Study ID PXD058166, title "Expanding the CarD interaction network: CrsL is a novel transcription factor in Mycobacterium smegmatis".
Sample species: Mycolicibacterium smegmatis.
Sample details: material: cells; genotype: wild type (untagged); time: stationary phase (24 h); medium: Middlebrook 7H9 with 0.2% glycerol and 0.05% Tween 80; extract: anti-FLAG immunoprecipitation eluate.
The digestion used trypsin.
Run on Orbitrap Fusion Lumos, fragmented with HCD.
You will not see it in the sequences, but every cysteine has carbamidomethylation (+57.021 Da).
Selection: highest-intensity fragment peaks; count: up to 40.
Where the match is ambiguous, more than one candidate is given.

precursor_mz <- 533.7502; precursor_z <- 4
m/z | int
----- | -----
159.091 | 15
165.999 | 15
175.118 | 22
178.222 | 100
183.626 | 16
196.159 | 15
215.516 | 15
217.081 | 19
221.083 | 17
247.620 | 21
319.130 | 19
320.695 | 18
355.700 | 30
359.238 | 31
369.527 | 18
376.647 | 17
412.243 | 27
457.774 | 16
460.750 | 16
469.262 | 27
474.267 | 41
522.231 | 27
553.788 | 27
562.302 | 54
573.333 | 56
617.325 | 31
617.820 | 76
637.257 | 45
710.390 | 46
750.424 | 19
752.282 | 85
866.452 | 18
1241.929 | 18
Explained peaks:
m/z 175.118: y1
m/z 359.238: y3
m/z 474.267: y4
m/z 573.333: y5
m/z 710.390: y6
m/z 355.700: y6^2
m/z 412.243: y7^2
m/z 469.262: y8^2
m/z 562.302: y9^2
m/z 522.231: b4
m/z 637.257: b5
m/z 319.130: b5^2
m/z 752.282: b6
m/z 376.647: b6^2
m/z 460.750: y8-17^2
m/z 553.788: y9-17^2
m/z 617.325: y10-18^2
m/z 617.820: y10-17^2
m/z 159.091: immonium W
Suggested sequence: SRDYDDEQWNLHVDALR
Match confidence: very high, 99%
Not ruled out: -
Modified residues: none
Formula: C91H134N28O32
Theoretical neutral mass: 2130.9719 Da
Error: -0.1 ppm
Share of listed intensity explained: 68%
Bonds covered: 11 of 16
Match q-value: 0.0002
Protein: SalK (MSMEG_3253, A0QXC6)
Position in protein: 196-212
Species: Mycolicibacterium smegmatis
Order taken from the database: S1-Y4, E7-Q8, A15-L16